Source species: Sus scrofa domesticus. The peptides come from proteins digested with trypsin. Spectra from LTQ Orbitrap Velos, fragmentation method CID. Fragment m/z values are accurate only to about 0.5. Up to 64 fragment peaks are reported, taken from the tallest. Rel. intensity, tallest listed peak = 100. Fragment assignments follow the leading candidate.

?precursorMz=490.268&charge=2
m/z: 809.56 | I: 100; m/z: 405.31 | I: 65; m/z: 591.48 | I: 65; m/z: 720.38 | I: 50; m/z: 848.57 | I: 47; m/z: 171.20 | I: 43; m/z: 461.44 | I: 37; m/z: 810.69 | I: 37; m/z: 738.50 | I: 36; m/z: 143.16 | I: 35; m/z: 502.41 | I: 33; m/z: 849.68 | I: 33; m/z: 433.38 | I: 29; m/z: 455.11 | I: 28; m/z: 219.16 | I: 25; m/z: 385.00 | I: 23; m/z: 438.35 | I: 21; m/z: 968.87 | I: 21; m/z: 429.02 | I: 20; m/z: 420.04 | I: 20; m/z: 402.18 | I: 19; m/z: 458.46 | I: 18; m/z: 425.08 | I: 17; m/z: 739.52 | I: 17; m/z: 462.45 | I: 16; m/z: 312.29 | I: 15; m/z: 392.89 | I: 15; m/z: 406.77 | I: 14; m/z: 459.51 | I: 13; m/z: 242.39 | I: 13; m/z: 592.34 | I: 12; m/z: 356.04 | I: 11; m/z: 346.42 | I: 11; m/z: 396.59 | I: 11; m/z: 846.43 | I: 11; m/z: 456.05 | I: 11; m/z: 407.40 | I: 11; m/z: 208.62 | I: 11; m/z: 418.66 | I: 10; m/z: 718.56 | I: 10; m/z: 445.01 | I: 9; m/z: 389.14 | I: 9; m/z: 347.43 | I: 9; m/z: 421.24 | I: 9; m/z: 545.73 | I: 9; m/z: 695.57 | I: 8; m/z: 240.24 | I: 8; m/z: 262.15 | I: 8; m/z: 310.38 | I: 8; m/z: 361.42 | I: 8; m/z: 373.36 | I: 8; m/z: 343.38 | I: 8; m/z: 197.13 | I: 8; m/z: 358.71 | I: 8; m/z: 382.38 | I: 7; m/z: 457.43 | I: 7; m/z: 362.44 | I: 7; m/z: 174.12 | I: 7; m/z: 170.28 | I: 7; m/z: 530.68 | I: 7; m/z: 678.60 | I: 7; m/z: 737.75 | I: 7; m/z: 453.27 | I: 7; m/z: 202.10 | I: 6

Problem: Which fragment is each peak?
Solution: y(6) (809.56); y(6)^2 (405.31); y(4) (591.48); b(6) (720.38); b(7) (848.57); b(2) (171.20); y(6) M+1 (810.69); y(5) (738.50); a(2) (143.16); b(5) (502.41); b(7) M+1 (849.68); y(7)^2 (455.11); y(5) M+1 (739.52); b(3) or y(2)-H2O (242.39); y(4) M+1 (592.34)

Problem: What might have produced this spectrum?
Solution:
* AVAM[+15.9949]LW[+31.9898]KL (prob. 90%)

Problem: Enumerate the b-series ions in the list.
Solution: b2, b5, b6 and b7.

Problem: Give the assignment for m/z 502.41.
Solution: The m/z 502.41 peak is b(5), meaning the first 5 residues (AVAML), charge 1+.